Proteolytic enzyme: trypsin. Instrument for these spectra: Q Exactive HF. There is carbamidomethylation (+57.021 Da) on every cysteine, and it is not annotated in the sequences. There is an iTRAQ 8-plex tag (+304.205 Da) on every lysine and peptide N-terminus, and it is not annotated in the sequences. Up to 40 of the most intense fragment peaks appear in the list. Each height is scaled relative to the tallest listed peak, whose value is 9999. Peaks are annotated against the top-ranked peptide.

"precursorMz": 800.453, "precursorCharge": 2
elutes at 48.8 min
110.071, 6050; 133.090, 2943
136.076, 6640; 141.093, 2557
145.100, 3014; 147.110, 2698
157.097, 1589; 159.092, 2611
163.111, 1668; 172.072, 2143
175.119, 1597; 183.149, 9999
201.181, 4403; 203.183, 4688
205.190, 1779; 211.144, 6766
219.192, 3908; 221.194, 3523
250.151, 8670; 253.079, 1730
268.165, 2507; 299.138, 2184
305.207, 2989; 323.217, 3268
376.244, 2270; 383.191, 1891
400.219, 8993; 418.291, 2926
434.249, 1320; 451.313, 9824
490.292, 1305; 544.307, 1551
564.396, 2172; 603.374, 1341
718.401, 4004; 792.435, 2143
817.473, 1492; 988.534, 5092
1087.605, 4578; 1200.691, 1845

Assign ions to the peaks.
400.219 -> y4 | 376.244 -> b1 | 490.292 -> b2 | 603.374 -> b3 | 718.401 -> b4 | 817.473 -> b5 | 988.534 -> b7 | 1087.605 -> b8 | 1200.691 -> b9 | 172.072 -> y2-H2O | 383.191 -> y4-NH3 | 268.165 -> int PIG

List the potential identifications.
ANLDVGNVIPIGN
Estimated probability: 0.99

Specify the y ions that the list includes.
y4.

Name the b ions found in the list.
b1, b2, b3, b4, b5, b7, b8 and b9.

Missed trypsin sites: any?
No.

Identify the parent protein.
Large ribosomal subunit protein uL2 (C7M84_003850, Q2I3E8), residues 94 to 106; number of other genes with the same peptide: 1.